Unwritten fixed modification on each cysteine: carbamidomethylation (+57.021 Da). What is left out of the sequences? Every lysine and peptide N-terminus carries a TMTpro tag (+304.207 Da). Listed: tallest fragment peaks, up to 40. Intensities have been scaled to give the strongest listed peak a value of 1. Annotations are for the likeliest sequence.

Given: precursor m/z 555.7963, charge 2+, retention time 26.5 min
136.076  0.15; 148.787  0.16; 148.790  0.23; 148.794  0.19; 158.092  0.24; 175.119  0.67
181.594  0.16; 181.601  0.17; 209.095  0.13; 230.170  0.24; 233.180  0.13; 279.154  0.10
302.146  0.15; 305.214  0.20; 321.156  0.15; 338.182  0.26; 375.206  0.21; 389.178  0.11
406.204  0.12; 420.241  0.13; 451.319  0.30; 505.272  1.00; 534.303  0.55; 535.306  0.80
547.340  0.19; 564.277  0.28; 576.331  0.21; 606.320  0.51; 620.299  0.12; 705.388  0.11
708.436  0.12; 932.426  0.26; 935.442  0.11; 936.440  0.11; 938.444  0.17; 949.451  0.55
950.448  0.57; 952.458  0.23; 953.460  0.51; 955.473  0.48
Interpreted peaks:
y1 175.119
y4 406.204
y5 505.272
y6 620.299
b2 606.320
b3 705.388
y1-NH3 158.092
y3-NH3 302.146
y4-NH3 389.178
cleaved tag 305.214
Best match: WDVSGSR
Confidence in the match: very strong
Modifications: only the fixed ones
Chemical formula: C42[13C]7H76N12[15N]2O15
Monoisotopic mass: 1109.5790 Da
Intensity explained: 29%
Protein match: Bifunctional glutamate/proline--tRNA ligase (Eprs1, B9EIU1)
Neutral mass: 1109.578 Da
Order not fixed by the main ion series: S4-S6

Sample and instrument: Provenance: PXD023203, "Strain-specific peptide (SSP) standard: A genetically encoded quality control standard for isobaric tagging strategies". The material is from Mus musculus. Sample details: material: liver; mixed channels: liver from 8 mouse strains (129S1/SvImJ, A/J, C57BL/6J, CAST/EiJ, NOD/ShiLtJ, NZO/HlLtJ, PWK/PhJ, WSB/EiJ). Enzyme used for proteolysis: trypsin. Setup: Orbitrap Eclipse, HCD.